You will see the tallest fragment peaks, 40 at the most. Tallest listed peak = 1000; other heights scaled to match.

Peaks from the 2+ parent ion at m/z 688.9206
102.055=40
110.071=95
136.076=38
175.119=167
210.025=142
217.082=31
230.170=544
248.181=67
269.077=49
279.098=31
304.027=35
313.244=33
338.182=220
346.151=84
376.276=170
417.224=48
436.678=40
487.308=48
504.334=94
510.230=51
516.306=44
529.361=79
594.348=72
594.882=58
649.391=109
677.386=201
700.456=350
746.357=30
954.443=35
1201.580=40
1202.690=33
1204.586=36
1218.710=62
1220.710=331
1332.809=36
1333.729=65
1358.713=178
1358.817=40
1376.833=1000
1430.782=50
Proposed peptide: STMK[+229.1629]PVQK[+229.1629]
Assignment confidence: almost certain
Other possibilities: -
Formula: C55[13C]8H111N13[15N]2O16S | Theoretical neutral mass: 1375.8263 Da | Intensity explained: 54% | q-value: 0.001 | Taxon: Homo sapiens | Order not fixed by the main ion series: S1-T2, P5-V6
Assigned peaks: 376.276 y1+; 504.334 y2+; 700.456 y4+; 529.361 y5++; 594.882 y6++; 677.386 b4+; 487.308 y2-NH3+; 649.391 a4+; 1376.833 parent+; 230.170 tag ion

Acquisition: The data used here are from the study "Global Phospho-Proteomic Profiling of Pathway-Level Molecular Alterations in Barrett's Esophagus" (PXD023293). The origin of the sample is Homo sapiens. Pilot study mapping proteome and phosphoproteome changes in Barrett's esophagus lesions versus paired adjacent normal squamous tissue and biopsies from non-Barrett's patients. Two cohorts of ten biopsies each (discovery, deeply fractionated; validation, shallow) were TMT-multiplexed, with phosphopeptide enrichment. Sample details: material: esophageal biopsy; multiplexed: Barrett's esophagus, paired adjacent normal and non-Barrett's control biopsies. Peptides were generated by digestion with trypsin. The peptides were measured on Q Exactive HF-X. Where isotope peaks gave a fragment's charge, it was converted to its singly charged m/z.